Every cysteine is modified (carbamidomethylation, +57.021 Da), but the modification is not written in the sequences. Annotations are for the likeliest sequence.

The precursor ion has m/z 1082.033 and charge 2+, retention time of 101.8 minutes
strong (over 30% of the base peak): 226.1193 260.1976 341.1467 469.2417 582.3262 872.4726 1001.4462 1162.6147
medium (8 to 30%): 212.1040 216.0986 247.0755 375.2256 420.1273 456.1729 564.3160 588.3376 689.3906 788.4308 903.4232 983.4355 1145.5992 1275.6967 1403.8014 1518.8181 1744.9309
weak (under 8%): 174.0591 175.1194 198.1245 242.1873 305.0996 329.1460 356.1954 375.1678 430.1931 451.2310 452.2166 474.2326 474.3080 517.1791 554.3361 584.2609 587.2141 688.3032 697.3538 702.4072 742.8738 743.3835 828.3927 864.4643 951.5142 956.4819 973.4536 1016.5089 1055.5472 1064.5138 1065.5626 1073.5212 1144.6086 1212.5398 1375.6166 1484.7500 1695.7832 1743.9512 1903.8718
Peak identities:
| m/z | ion |
|---|---|
| 260.20 | y2 |
| 375.23 | y3 |
| 588.34 | y5 |
| 689.39 | y6 |
| 951.51 | y8 |
| 1065.56 | y9 |
| 1162.61 | y10 |
| 1275.70 | y11 |
| 1403.80 | y12 |
| 702.41 | y12++ |
| 1518.82 | y13 |
| 1743.95 | y15 |
| 872.47 | y15++ |
| 174.06 | b1 |
| 305.10 | b2 |
| 420.13 | b3 |
| 517.18 | b4 |
| 1001.45 | b8 |
| 1212.54 | b10 |
| 1375.62 | b11 |
| 688.30 | b11++ |
| 1903.87 | b16 |
| 242.19 | y2-H2O |
| 1144.61 | y10-H2O |
| 1145.60 | y10-NH3 |
| 983.44 | b8-H2O |
| 973.45 | a8 |
| 1073.52 | prec-NH3++ |
| 198.12 | int(PQ-CO) |
| 212.10 | int(PN) |
| 216.10 | int(TN) |
| 226.12 | int(PQ) |
| 247.08 | int(MD) |
| 329.15 | int(NVD) |
| 341.15 | int(DPQ) |
| 375.17 | int(PNY) |
| 430.19 | int(TNVD) |
| 456.17 | int(DPQD) |
| 469.24 | int(PQDK) |
| 582.33 | int(PQDKL) |
Top hit: (ac)-MMDPQDKLPNYVTNVDLK (0.99)
Theoretical neutral mass: 2162.0388 Da
Intensity explained: 81%
Measured neutral mass: 2162.051 Da

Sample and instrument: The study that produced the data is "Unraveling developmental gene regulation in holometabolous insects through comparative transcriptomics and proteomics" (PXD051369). The sample comes from Bombyx mori. Recorded for this sample: material: whole animal; time: pupa, day 3 post-pupation; stage: pupa. The protein sample was treated with trypsin for digestion. Which instrument and fragmentation? Orbitrap Exploris 480 and HCD.